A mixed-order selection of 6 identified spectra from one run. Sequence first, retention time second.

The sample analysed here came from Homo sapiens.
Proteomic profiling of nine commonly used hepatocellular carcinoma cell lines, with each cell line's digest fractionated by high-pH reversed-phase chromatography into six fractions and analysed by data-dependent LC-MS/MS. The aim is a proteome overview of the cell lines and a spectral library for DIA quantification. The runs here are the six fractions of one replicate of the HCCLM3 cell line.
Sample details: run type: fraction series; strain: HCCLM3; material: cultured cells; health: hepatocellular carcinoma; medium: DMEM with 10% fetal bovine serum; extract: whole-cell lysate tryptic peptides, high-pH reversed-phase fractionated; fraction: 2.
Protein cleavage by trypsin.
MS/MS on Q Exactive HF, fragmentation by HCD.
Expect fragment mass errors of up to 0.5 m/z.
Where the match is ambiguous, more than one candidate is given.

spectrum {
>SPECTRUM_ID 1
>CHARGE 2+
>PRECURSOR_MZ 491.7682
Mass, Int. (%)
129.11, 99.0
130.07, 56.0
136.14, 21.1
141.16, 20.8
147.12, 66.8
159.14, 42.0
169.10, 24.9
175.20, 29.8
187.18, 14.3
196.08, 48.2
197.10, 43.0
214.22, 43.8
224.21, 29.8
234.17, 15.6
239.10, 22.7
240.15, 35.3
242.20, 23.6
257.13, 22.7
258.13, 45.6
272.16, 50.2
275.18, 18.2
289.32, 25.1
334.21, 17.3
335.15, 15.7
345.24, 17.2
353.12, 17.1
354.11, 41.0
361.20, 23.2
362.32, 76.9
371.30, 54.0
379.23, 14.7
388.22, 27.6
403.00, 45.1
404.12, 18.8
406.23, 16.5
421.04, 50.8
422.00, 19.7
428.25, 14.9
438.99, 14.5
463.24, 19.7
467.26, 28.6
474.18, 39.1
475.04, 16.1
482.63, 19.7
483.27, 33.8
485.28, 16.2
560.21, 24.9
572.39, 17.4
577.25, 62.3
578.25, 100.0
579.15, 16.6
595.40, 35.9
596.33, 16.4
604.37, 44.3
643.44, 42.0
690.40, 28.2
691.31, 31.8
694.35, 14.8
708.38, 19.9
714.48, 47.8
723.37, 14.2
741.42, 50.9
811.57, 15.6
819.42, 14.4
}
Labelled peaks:
- 129.11: y1-H2O
- 147.12: y1
- 741.42: y6
- 604.37: y5
- 214.22: a2
- 595.40: b5
- 224.21: b2-H2O
- 690.40: b6-H2O
- 388.22: y3
- 242.20: b2
- 361.20: b3-H2O
- 257.13: y2-H2O
- 708.38: b6
- 463.24: b4-NH3
- 275.18: y2
- 596.33: b5 isotope
- 485.28: y4-H2O
- 379.23: b3
- 819.42: b7-NH3
- 723.37: y6-H2O
Peptide candidates:
1) QLHTDLQK	0.99
Recorded at 15.4 min

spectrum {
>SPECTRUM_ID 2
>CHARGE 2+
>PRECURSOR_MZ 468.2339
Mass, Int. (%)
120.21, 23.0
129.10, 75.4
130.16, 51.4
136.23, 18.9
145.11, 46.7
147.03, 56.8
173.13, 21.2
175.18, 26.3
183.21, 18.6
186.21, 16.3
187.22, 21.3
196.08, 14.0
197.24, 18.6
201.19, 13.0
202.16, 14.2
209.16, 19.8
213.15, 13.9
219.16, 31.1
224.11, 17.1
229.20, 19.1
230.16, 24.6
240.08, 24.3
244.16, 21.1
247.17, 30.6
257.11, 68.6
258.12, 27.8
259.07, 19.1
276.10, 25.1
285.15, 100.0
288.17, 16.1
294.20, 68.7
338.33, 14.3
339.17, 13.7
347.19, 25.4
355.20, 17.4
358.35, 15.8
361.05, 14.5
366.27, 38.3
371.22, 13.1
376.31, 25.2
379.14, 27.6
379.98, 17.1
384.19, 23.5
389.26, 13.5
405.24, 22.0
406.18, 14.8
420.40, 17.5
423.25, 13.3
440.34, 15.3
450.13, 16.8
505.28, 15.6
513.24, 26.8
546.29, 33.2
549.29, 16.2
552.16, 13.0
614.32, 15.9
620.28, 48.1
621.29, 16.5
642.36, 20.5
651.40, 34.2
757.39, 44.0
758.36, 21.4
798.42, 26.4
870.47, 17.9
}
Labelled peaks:
- 285.15: b2
- 129.10: y1-H2O
- 294.20: y2
- 257.11: a2
- 147.03: y1
- 651.40: y5
- 513.24: b4
- 276.10: y2-H2O
- 642.36: b5
- 423.25: y3
Peptide candidates:
1) QRDLEM(+15.99)K	0.95
Recorded at 28.5 min

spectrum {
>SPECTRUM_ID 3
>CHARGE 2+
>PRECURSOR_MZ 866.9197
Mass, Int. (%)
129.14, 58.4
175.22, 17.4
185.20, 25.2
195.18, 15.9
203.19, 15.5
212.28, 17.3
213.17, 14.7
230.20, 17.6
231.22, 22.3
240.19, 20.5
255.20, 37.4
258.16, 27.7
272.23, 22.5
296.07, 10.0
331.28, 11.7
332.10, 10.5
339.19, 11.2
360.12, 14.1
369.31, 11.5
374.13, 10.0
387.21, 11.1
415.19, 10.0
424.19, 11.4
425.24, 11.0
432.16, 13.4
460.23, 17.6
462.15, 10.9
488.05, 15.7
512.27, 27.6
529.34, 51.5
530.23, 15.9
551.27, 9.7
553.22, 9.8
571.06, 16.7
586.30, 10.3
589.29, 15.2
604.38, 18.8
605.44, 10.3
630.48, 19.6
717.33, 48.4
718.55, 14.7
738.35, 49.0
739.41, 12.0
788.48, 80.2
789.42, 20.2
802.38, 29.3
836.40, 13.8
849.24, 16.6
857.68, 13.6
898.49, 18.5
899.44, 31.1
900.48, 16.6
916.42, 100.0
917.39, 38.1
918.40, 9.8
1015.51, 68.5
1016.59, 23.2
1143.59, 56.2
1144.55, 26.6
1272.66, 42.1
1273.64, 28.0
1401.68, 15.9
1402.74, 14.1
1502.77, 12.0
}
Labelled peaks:
- 916.42: y8
- 788.48: y7
- 1015.51: y9
- 1143.59: y10
- 529.34: y4
- 717.33: y6 or b6
- 1272.66: y11
- 917.39: y8 isotope
- 255.20: y2-NH3
- 899.44: y8-NH3
- 802.38: y14++
- 1273.64: y11 isotope
- 512.27: y4-NH3
- 1144.55: y10 isotope
- 1016.59: y9 isotope
- 272.23: y2
- 789.42: y7 isotope
- 630.48: y5
- 898.49: y8-H2O
- 230.20: b2
- 460.23: b4
- 175.22: y1
- 212.28: b2-H2O
- 900.48: y8-NH3 isotope
- 530.23: y4 isotope
- 1401.68: y12
- 589.29: b5
- 1402.74: y12 isotope
- 857.68: parent-H2O++
- 432.16: y3
- 1502.77: y13
- 331.28: b3
- 415.19: y3-NH3
Peptide candidates:
1) KTTEEQVQASTPC(+57.02)PR via the M+1 peak	0.90
2) TETQNALKEEEERR	0.05
Different peptides fit this precursor.
Recorded at 21.2 min

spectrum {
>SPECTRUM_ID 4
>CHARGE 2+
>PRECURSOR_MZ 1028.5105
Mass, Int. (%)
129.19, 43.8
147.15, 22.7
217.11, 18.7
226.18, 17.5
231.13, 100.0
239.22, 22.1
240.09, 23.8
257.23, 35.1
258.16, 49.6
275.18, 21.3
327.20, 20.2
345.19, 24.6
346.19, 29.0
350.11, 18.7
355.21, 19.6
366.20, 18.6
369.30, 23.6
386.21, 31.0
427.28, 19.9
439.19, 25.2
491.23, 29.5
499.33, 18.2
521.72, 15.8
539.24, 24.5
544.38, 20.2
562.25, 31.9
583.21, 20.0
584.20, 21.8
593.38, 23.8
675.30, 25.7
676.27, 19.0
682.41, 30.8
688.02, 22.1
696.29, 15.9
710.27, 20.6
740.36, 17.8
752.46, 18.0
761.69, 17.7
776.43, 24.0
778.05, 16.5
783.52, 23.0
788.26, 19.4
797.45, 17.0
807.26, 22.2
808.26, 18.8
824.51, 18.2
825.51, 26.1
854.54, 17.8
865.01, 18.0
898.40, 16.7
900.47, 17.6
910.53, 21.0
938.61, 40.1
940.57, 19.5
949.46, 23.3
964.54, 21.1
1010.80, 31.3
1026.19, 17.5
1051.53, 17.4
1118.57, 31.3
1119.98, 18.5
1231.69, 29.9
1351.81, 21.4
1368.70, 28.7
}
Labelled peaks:
- 258.16: y2-NH3
- 129.19: y1-H2O
- 938.61: b8
- 257.23: y2-H2O
- 562.25: y5
- 1118.57: y10
- 386.21: y3-H2O
- 1231.69: y11
- 491.23: y4
- 1368.70: y12
- 825.51: b7
- 675.30: y6
- 345.19: b3
- 776.43: y7
- 783.52: b14++
- 147.15: y1
- 275.18: y2
- 910.53: a8
- 327.20: b3-H2O
- 226.18: b2-H2O
- 1051.53: b9
- 797.45: a7
Peptide candidates:
1) DKTDEVHLLNDTLASEQK	0.99
Recorded at 46.4 min

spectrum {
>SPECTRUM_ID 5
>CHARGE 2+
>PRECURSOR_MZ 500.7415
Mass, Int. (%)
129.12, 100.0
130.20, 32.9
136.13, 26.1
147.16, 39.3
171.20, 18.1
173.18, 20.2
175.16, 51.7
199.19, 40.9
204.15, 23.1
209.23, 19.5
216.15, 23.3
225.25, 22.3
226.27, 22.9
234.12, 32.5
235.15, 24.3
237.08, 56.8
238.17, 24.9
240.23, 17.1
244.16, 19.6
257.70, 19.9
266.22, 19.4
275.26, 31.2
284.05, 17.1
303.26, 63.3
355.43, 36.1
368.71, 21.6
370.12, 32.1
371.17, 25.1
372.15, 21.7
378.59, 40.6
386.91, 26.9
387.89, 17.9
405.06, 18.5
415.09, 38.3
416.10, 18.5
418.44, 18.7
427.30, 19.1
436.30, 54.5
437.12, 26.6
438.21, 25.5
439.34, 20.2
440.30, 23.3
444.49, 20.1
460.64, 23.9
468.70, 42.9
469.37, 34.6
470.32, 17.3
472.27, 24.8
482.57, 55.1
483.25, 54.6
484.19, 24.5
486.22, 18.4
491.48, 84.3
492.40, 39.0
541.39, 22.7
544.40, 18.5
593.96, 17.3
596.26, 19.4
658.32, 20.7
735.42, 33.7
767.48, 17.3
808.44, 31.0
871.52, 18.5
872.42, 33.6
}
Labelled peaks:
- 129.12: y1-H2O
- 491.48: parent-H2O++
- 147.16: y1
- 872.42: y8
- 234.12: y2
- 216.15: y2-H2O
- 596.26: y6
- 405.06: b3
- 767.48: b7
- 240.23: b2-H2O
Peptide candidates:
1) KEM(+15.99)ASGFSK	0.99
Recorded at 11.3 min

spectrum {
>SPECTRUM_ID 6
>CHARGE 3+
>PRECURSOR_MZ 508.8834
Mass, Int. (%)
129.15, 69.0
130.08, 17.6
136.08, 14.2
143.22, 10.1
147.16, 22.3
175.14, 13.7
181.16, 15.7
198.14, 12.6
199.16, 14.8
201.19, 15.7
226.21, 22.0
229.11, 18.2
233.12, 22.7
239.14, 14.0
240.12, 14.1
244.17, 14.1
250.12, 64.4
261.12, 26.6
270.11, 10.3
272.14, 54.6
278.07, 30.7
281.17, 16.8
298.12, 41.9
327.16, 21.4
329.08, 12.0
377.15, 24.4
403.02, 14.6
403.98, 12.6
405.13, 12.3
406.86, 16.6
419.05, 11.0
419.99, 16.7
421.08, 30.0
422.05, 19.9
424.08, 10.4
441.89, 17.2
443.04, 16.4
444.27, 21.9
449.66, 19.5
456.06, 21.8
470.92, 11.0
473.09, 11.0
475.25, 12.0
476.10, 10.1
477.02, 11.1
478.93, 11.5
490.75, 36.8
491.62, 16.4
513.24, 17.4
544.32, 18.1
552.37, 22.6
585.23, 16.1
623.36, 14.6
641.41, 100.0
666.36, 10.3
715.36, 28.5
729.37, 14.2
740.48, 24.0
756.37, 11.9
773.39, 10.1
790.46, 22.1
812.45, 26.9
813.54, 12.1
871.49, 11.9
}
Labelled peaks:
- 129.15: y1-H2O
- 298.12: b2
- 421.08: y3
- 715.36: y5
- 812.45: y6
- 261.12: y2
- 552.37: y4
- 147.16: y1
- 456.06: b4
- 406.86: y6++
- 585.23: b5
- 136.08: imm Y
- 244.17: y2-NH3
- 813.54: y6 isotope
- 470.92: y7++
- 270.11: a2
Peptide candidates:
1) C(+57.02)HTGEKPYMC(+57.02)NK	0.99
Recorded at 11.6 min